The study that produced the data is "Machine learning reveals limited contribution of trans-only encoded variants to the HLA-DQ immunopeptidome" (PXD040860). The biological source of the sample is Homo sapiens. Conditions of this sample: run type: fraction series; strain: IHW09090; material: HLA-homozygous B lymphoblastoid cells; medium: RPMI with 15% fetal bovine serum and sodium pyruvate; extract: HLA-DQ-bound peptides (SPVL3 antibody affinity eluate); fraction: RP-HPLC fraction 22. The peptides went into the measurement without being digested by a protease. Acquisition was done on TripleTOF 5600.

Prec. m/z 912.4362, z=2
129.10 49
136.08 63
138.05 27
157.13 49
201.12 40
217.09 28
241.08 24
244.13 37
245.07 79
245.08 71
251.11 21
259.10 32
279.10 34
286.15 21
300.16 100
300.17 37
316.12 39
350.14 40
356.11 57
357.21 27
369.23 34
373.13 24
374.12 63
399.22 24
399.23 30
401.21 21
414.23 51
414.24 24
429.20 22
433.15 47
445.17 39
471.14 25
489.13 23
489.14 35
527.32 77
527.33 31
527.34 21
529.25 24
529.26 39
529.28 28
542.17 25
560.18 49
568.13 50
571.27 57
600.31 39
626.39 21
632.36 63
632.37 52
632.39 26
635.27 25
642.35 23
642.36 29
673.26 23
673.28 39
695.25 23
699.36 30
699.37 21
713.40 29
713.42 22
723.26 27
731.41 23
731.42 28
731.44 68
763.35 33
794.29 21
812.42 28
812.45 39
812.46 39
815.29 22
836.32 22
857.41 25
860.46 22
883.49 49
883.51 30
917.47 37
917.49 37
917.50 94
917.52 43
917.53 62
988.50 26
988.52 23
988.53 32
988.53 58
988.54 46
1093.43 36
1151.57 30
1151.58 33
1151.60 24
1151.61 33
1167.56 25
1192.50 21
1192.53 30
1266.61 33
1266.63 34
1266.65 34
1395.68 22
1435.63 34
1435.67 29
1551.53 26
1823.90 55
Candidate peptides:
  IADEEDYAGEVKDLGLS (confidence 0.99)
Calculated monoisotopic mass: 1822.8473 Da | Precursor error: +5.8 ppm | Share of listed intensity explained: 25% | Bond coverage: 10 of 16 | Protein: Protein disulfide-isomerase A4 (PDIA4, P13667) | Species: Homo sapiens | Residues the ladder does not order: I1-D3, K12-D13, L14-S17
Peak labels:
136.08	immonium Y
157.13	a2
201.12	y2-H2O
300.16	b3
357.21	internal-EVK
399.22	internal-DLGL
429.20	b4
489.14	internal-DEED
632.36	y6
673.26	b6
713.42	y7-H2O
731.44	y7
836.32	b7
860.46	y8
917.50	y9
988.53	y10
1093.43	b10
1151.58	y11
1192.50	b11
1266.61	y12
1395.68	y13
1435.63	b13